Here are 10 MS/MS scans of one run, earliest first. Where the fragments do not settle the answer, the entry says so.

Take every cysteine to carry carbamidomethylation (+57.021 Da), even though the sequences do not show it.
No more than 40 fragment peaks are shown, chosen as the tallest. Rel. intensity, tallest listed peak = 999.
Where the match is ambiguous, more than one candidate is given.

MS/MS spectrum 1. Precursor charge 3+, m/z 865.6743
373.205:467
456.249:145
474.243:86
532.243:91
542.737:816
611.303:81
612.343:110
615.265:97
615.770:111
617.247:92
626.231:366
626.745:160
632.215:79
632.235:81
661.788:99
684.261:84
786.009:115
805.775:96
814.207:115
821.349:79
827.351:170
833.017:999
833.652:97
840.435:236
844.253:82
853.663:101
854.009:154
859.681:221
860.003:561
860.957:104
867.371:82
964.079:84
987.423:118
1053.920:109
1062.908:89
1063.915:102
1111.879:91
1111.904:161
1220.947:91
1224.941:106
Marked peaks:
precursor-H3PO4+++: 833.017
y9++: 542.737
precursor-NH3+++: 860.003
y3: 373.205
y10++: 626.231
precursor-H2O+++: 859.681
b19++: 1111.904
y4-H2O: 456.249
y8: 987.423
b11++ iso1: 615.770
b6: 612.343
b21++: 1224.941
b11++: 615.265
y13++: 805.775
b19-H3PO4++: 1062.908
y4: 474.243
y5: 611.303
Peptide candidates:
- RPSTAVDEEDEDS[Phospho]PSECHTPEK [85%]
- another sequence or form [15%]
Formula: C100H156N29O48PS
Explained intensity: 65%
Source protein: Apoptosis-resistant E3 ubiquitin protein ligase 1 (AREL1, O15033)
Species: Homo sapiens
Neutral mass: 2594.001 Da

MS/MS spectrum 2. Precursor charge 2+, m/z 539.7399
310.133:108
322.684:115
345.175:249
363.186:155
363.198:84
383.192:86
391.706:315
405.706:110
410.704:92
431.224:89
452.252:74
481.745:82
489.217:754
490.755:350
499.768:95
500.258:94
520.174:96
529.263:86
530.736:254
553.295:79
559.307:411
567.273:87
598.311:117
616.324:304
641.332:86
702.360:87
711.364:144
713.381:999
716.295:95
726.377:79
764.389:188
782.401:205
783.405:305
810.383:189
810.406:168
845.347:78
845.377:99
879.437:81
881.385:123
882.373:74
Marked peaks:
y7: 713.381
y9++: 489.217
y5: 559.307
precursor-H3PO4++: 490.755
y8-H3PO4++: 391.706
y6: 616.324
precursor-H2O++: 530.736
y3-H2O: 345.175
y8-H3PO4: 782.401
y3: 363.186
y6-H2O: 598.311
b5: 520.174
b7: 716.295
internal PGPVES: 567.273
internal GPVE: 383.192
y9-H3PO4: 879.437
b8: 845.347
Peptide candidates:
- TPS[Phospho]PGPVESK [99%]
Formula: C43H72N11O19P
Explained intensity: 64%
Source protein: Protein FAM83B (FAM83B, Q5T0W9)
Species: Homo sapiens
Neutral mass: 1077.465 Da

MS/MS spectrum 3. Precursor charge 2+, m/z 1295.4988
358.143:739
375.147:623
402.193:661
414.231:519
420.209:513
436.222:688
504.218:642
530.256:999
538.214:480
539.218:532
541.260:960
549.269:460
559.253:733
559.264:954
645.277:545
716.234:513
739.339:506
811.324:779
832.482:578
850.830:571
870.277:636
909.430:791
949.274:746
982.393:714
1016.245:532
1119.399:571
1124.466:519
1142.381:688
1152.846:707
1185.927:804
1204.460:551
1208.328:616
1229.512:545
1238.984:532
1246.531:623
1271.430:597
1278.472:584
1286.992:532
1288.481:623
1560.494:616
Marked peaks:
y5-H2O: 530.256
b6-H2O: 541.260
b6: 559.264
y4-H2O: 402.193
precursor-H3PO4++: 1246.531
y6-NH3: 645.277
b13-H3PO4: 1229.512
precursor-NH3++: 1286.992
y4: 420.209
Peptide candidates:
- ALTSADGASEEQS[Phospho]QNDEDNQGSEK [25%]
- ALTS[Phospho]ADGASEEQSQNDEDNQGSEK [15%]
- ALTSADGASEEQSQNDEDNQGS[Phospho]EK [10%]
- another sequence or form [50%]
The peaks do not settle the modification site.
Neutral mass: 2588.983 Da

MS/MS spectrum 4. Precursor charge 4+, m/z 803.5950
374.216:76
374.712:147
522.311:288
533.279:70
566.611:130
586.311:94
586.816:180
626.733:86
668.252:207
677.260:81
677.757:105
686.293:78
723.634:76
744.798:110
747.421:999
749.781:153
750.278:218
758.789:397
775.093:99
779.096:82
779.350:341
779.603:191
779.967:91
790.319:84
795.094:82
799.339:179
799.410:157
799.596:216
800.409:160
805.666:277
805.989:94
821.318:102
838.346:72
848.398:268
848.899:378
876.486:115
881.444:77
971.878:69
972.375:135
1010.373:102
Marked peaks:
y6: 747.421
b13++: 758.789
y14++ iso1: 848.899
y4: 522.311
y14++: 848.398
b13-NH3++: 750.278
precursor-NH3++++ iso1: 799.596
b12-H2O++: 668.252
precursor-NH3++++: 799.339
y14-H3PO4++: 799.410
b13-H2O++: 749.781
b17-H3PO4++ iso1: 972.375
b12++ iso1: 677.757
b9: 1010.373
y10++: 586.311
b11++: 626.733
precursor-H3PO4++++: 779.096
b12++: 677.260
y6++: 374.216
b17-H3PO4++: 971.878
Peptide candidates:
- EDSSGMHHENQTYPPYS[Phospho]PQAQPQPIHR [85%]
- another sequence or form [15%]
Formula: C134H196N41O48PS
Explained intensity: 62%
Source protein: Tight junction protein 1 (TJP1, Q07157)
Species: Homo sapiens
Neutral mass: 3210.351 Da

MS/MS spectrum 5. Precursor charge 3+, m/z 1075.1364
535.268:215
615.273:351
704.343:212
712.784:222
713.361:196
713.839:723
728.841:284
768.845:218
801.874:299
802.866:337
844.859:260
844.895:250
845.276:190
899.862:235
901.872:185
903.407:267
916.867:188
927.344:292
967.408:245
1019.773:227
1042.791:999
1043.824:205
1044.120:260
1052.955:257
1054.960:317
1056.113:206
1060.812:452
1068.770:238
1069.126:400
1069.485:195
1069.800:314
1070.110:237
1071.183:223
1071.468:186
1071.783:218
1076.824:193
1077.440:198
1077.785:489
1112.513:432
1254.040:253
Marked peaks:
precursor-H2O+++: 1069.126
b9: 903.407
y17++: 1052.955
y21++: 1254.040
b16++: 844.895
Peptide candidates:
- VDNSSLTGESEPQTRSPECTHES[Phospho]PLETR [45%]
- VDNSSLTGESEPQTRS[Phospho]PECTHESPLETR [5%]
- another sequence or form [50%]
The peaks do not settle the modification site.
Neutral mass: 3222.387 Da

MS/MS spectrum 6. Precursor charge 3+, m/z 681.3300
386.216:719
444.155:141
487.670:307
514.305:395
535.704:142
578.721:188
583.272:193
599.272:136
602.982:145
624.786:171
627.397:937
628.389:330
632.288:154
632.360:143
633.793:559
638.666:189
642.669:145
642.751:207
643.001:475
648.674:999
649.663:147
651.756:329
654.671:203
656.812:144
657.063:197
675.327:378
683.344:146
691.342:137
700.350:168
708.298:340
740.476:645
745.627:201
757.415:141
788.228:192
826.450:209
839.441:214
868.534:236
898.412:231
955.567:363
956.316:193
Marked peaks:
precursor-H3PO4+++: 648.674
y5: 627.397
y3: 386.216
y6: 740.476
y4: 514.305
precursor-H2O+++: 675.327
y8: 955.567
b13++: 708.298
b12++: 651.756
b9++: 487.670
y7: 868.534
b12-H2O++: 642.751
b9-H2O: 956.316
b7: 788.228
b11-H2O++: 578.721
b8++: 444.155
y14++: 757.415
Peptide candidates:
- HS[Phospho]SHGSDVSLSQILKPNR [55%]
- HSS[Phospho]HGSDVSLSQILKPNR [35%]
The peaks do not settle the modification site.
Source protein: A-kinase anchor protein 13 (AKAP13, Q12802)
Species: Homo sapiens
Neutral mass: 2040.968 Da

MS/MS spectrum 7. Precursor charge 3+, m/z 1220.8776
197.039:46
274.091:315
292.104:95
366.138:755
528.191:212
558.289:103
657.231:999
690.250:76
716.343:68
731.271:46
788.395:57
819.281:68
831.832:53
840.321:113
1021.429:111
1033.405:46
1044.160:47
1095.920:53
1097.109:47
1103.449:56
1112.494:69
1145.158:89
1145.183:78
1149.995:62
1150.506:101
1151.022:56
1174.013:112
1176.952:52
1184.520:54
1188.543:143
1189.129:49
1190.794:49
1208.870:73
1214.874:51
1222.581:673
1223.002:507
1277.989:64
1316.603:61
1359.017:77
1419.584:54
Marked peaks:
b6: 558.289
y21++ iso1: 1150.506
b8: 716.343
y21++: 1149.995
precursor-H2O+++: 1214.874
Peptide candidates:
- NITTGASAASQTQMPTGQTGNCESPLGSKEDLNS[Phospho]K [30%]
- NITTGASAASQTQMPTGQTGNCESPLGS[Phospho]KEDLNSK [10%]
- NITTGASAASQTQMPTGQTGNCES[Phospho]PLGSKEDLNSK [10%]
- another sequence or form [50%]
The peaks do not settle the modification site.
Neutral mass: 3659.611 Da

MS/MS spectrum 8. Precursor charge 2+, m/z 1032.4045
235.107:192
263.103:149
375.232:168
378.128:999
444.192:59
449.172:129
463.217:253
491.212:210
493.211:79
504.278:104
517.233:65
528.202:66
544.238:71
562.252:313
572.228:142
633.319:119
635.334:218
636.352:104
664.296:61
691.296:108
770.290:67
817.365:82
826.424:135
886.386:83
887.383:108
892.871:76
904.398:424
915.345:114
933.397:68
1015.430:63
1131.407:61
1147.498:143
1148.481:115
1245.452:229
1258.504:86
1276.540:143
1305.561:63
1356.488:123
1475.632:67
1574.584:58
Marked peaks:
b3: 378.128
y8-H3PO4: 904.398
b5: 562.252
a4: 463.217
y10: 1245.452
b4: 491.212
a2: 235.107
y3: 375.232
b2: 263.103
y10-H3PO4: 1147.498
y11-NH3: 1356.488
y5: 633.319
y7: 915.345
b6: 691.296
y4: 504.278
y7-H3PO4: 817.365
b5-H2O: 544.238
b8: 933.397
y13-H3PO4: 1475.632
y9-H3PO4++: 517.233
y9: 1131.407
Peptide candidates:
- DFDIAEQNESS[Phospho]DEESLR [98%]
Formula: C80H123N22O40P
Explained intensity: 69%
Source protein: DnaJ homolog subfamily C member 1 (DNAJC1, Q96KC8)
Species: Homo sapiens
Neutral mass: 2062.794 Da

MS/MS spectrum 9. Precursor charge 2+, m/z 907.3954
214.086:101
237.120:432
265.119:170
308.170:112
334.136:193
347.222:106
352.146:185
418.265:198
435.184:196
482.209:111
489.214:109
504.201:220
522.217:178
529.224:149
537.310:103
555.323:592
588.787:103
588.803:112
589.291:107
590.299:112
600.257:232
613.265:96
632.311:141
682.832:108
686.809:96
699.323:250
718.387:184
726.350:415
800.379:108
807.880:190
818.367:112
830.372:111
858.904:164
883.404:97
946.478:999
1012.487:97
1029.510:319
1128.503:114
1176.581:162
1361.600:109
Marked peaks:
y8: 946.478
y5: 555.323
a2: 237.120
y13-H3PO4++: 726.350
y9-H3PO4: 1029.510
internal PMYHAV: 699.323
internal PMYHA: 600.257
y4: 418.265
b4-H2O: 435.184
b3-H2O: 334.136
y14-H3PO4++: 807.880
b3: 352.146
y6: 718.387
b5-H2O: 522.217
b2: 265.119
y10-H3PO4: 1176.581
internal PMYH: 529.224
y11-H3PO4++: 632.311
y10-H3PO4++: 588.803
internal HAV: 308.170
y11: 1361.600
y12-H3PO4++: 682.832
y3: 347.222
y5-H2O: 537.310
Peptide candidates:
- TYSTSFT[Phospho]PMYHAVTK [98%]
Formula: C79H117N18O27PS
Explained intensity: 76%
Source protein: Glutathione reductase, mitochondrial (GSR, P00390)
Species: Homo sapiens
Neutral mass: 1812.776 Da

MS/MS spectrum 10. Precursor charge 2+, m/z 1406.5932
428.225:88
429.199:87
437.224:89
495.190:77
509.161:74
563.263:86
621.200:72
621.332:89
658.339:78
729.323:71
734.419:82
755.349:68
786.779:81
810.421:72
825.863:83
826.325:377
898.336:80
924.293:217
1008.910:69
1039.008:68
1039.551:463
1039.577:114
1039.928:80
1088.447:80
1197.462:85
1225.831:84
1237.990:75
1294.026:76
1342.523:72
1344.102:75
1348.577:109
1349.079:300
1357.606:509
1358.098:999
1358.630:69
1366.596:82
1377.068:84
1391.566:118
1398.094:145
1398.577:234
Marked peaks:
precursor-H3PO4++ iso1: 1358.098
precursor-H3PO4++: 1357.606
y9: 1039.551
b8-H3PO4: 826.325
b8: 924.293
y5: 621.332
y6: 734.419
b5: 621.200
Peptide candidates:
- [Gln->pyro-Glu]-QGS[Phospho]RESTDGSTNSNSSDGTFIFPTTR [35%]
- [Gln->pyro-Glu]-QGSRES[Phospho]TDGSTNSNSSDGTFIFPTTR [15%]
- another sequence or form [50%]
The peaks do not settle the modification site.
Neutral mass: 2811.172 Da

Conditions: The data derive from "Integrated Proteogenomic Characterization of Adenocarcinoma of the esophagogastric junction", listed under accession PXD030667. Sample organism: Homo sapiens. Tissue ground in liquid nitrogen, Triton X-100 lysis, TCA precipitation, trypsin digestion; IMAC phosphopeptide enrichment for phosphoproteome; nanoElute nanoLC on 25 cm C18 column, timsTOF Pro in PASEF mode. The protein sample was treated with trypsin for digestion.